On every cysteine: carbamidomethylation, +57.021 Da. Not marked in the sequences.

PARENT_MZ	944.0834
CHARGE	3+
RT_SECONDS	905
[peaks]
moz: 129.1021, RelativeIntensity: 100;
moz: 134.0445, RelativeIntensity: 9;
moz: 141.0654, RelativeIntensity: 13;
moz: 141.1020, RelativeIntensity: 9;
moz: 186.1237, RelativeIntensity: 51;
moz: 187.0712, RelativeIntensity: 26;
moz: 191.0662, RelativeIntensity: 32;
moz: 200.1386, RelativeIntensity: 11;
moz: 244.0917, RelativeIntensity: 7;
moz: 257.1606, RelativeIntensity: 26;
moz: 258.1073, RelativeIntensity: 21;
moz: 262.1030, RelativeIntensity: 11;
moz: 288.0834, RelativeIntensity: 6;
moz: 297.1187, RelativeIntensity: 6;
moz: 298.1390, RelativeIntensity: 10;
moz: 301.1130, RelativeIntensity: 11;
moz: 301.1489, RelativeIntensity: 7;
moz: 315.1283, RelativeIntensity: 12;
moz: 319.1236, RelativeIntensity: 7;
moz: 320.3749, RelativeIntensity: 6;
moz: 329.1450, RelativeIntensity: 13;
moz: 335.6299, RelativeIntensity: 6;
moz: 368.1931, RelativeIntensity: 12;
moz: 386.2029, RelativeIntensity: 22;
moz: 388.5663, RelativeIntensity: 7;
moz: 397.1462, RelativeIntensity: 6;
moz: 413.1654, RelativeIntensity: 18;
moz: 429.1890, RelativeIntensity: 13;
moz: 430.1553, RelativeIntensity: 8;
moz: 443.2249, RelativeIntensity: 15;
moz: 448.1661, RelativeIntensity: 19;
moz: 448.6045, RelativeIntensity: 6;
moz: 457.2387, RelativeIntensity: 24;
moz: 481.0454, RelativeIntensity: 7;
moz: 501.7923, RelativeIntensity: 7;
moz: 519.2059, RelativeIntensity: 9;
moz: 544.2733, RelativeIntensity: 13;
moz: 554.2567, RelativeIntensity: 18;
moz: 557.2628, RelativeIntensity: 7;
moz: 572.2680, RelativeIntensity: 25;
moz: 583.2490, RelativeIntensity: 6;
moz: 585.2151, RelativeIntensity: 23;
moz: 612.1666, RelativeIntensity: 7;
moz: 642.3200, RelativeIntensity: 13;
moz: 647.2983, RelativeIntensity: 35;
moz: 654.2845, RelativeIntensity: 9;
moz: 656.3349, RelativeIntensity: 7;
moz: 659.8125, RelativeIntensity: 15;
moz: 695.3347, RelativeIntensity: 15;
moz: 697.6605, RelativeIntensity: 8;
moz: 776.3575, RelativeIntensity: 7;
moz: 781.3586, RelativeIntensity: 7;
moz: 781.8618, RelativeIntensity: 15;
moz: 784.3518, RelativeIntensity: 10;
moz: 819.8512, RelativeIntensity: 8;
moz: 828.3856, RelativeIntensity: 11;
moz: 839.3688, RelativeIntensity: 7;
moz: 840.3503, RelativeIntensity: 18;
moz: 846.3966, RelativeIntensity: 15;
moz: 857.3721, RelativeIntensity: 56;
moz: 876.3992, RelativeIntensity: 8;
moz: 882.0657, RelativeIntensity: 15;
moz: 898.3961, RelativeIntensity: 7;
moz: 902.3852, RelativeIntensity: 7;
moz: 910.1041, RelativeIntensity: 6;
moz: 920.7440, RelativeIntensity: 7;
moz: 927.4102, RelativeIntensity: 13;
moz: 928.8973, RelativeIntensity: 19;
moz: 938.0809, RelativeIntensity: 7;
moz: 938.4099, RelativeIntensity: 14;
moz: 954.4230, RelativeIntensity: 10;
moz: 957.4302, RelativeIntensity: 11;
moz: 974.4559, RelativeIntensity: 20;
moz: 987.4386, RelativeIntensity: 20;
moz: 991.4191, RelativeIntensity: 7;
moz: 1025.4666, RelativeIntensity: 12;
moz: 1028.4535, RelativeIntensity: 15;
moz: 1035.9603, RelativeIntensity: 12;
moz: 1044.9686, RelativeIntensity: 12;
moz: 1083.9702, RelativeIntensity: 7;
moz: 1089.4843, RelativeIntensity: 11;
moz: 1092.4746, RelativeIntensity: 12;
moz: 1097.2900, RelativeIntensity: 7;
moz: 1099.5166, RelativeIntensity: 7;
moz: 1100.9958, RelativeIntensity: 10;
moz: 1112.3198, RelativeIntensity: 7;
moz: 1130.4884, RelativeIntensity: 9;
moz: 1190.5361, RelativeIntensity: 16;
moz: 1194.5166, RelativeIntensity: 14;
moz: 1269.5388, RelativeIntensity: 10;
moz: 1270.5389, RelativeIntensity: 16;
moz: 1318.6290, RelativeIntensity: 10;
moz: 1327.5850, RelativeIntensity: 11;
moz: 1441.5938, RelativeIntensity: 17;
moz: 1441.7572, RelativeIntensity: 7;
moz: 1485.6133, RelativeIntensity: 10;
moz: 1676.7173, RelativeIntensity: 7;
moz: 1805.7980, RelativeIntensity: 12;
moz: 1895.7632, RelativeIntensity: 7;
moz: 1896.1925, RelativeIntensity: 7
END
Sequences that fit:
- ADAGKEGNNPAEN[Deamidated]GDAKTDQAQKAEGAGD	high, 99%
Error: -0.1 ppm; Bonds covered: 24 of 28; Measured neutral mass: 2829.228 Da; Stretches of unproven order: A1-D2, G7-N9, G14-D15
Matched peaks: y1 (134.0445), int. GK (186.1237), b2 (187.0712), y2 (191.0662), int. AK (200.1386), y3-H2O (244.0917), int. QK (257.1606), b3 (258.1073), y3 (262.1030), int. N[Deamidated]GD (288.0834), b4-H2O (297.1187), int. PAE (298.1390), y4-H2O (301.1130), b4 (315.1283), y4 (319.1236), int. AEGA (329.1450), int. AGKE (386.2029), int. PAEN[Deamidated] (413.1654), b9++ (429.1890), y5-H2O (430.1553), b5 (443.2249), y5 (448.1661), int. QKAE (457.2387), y6 (519.2059), a6 (544.2733), b6-H2O (554.2567), b6 (572.2680), int. PAEN[Deamidated]GD (585.2151), y7 (647.2983), y13++ (659.8125), y14++ (695.3347), y16++ (781.3586), y9-H2O (828.3856), b9-H2O (839.3688), b9-NH3 (840.3503), y9 (846.3966), b9 (857.3721), y27+++ (882.0657), b19++ (928.8973), prec-H2O+++ (938.0809), prec-NH3+++ (938.4099), b10 (954.4230), y10-NH3 (957.4302), y10 (974.4559), y20++ (987.4386), b11 (1025.4666), b21++ (1028.4535), y21-NH3++ (1035.9603), b22-NH3++ (1083.9702), y11 (1089.4843), b22++ (1092.4746), y12 (1190.5361), y24++ (1194.5166), b13 (1269.5388), y13 (1318.6290), b15 (1441.5938), y17 (1676.7173), y18 (1805.7980)

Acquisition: The sample was sourced from Homo sapiens. The sample: clinical group: histologically normal; time: fetal; material: ovary; extract: basic reversed-phase peptide fractionation; method: basic reversed-phase fractionation, LTQ Orbitrap Elite; fraction: 01. Frag. method: HCD.